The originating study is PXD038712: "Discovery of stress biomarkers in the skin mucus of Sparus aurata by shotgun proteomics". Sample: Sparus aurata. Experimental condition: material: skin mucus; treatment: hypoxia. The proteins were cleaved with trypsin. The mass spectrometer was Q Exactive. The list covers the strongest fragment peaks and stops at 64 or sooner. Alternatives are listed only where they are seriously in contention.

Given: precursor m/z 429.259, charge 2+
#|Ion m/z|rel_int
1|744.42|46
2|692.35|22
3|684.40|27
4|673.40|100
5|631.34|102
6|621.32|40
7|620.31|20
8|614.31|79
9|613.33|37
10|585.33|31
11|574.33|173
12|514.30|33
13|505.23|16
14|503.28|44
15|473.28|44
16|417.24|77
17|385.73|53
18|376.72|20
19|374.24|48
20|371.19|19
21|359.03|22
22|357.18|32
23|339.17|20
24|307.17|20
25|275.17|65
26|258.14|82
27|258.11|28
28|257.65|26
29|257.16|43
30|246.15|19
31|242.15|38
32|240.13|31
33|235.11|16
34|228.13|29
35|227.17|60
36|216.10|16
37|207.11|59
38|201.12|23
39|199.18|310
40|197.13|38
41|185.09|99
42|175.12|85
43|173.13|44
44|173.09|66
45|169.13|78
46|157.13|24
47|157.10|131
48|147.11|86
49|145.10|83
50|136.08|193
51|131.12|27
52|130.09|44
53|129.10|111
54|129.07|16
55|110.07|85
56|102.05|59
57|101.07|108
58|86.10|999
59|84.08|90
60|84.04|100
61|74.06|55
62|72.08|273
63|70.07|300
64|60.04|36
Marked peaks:
imm V: 72.08
imm E-H2O: 84.04
imm K-NH3: 84.08
imm L/I: 86.10
imm Q: 101.07
imm E: 102.05
y1-H2O: 129.10
y1-NH3: 130.09
y1: 147.11
a2: 199.18
b2: 227.17
VQ internal: 228.13
LQ internal: 242.15
y2-H2O: 257.16
QE internal: 258.11
y2-NH3: 258.14
y2: 275.17
y5-H2O(2+): 307.17
QEV-H2O internal: 339.17
QEV internal: 357.18
LQE internal: 371.19
y3: 374.24
y4: 503.28
y5-H2O: 613.33
y5-NH3: 614.31
y5: 631.34
y6: 744.42
Plausible peptides:
  LLQEVQK (99%)
Chemical formula: C38H68N10O12
Calculated mass: 856.5018 Da
Precursor neutral mass: 856.503 Da
Order not fixed by the main ion series: none